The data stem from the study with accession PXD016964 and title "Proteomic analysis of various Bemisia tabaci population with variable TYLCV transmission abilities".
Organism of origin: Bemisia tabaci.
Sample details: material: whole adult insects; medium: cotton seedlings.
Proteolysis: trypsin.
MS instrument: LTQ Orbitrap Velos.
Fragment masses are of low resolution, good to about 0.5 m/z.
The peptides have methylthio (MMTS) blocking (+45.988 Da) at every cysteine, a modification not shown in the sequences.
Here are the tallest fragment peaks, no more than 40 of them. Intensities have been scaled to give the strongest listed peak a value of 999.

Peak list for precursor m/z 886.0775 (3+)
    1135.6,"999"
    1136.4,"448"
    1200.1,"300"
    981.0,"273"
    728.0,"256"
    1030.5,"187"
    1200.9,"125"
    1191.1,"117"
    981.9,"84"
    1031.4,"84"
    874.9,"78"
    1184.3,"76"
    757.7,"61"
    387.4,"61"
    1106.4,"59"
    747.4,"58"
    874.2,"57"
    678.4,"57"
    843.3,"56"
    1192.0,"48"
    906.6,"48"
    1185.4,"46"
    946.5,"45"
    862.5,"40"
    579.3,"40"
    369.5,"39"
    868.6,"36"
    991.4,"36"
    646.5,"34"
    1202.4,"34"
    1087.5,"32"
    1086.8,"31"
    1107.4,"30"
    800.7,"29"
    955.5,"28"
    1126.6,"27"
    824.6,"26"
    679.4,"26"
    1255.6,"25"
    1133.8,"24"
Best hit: EKEPIVCNQDYGKDEDSSEALLK, 99%
Elemental formula: C111H178N28O43S2; Calculated monoisotopic mass: 2655.2044 Da; Mass error: +2.4 ppm; Share of listed intensity explained: 65%
Ion assignments: {"1135.6": "y20^2+", "1200.1": "y21^2+", "981.0": "y17^2+", "728.0": "y13^2+", "1030.5": "y18^2+", "1191.1": "y21-H2O^2+", "387.4": "b3", "1106.4": "y10", "747.4": "y7", "678.4": "b6-H2O", "906.6": "y16^2+", "862.5": "y8", "579.3": "b5-H2O", "991.4": "y9", "646.5": "y12^2+", "1202.4": "b10", "1087.5": "b9", "1107.4": "y10 13C", "955.5": "b16^2+"}